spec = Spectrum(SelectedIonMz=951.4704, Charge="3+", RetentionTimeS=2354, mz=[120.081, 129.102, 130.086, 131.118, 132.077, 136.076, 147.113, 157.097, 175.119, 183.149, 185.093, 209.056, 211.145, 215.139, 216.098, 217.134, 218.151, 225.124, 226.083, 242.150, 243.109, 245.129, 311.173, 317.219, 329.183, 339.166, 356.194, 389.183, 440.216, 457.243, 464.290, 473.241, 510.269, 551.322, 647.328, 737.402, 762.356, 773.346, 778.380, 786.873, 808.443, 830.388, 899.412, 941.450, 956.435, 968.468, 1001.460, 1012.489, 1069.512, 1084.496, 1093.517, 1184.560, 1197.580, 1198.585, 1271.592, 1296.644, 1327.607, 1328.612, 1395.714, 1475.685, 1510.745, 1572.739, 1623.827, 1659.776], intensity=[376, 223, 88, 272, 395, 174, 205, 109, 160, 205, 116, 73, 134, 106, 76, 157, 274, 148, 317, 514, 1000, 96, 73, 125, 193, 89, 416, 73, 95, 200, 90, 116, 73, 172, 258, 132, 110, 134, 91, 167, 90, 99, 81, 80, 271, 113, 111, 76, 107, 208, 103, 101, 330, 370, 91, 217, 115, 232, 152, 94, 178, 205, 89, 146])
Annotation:
175.12,y1
510.27,y4
647.33,y5
762.36,y6
899.41,y7
956.44,y8
1084.50,y9
1197.58,y10
1296.64,y11
1395.71,y12
1510.75,y13
1623.83,y14
1093.52,y19 2+
1198.59,y21 2+
243.11,b2
356.19,b3
457.24,b4
226.08,b2-NH3
339.17,b3-NH3
440.22,b4-NH3
183.15,internal PI-CO
211.15,internal PI
215.14,internal LT
242.15,internal QL
473.24,internal PIFD
120.08,immonium F
136.08,immonium Y
ID: NQLTPIFDANDIDVVLQGHDHTYAR
Certainty: secure, 99%
Calculated mass: 2851.3889 Da
Mass error: +0.2 ppm
Cleavages seen: 16 of 24

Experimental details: Peptides were produced with trypsin as the protease. Instrument and fragmentation method: Q Exactive HF, HCD.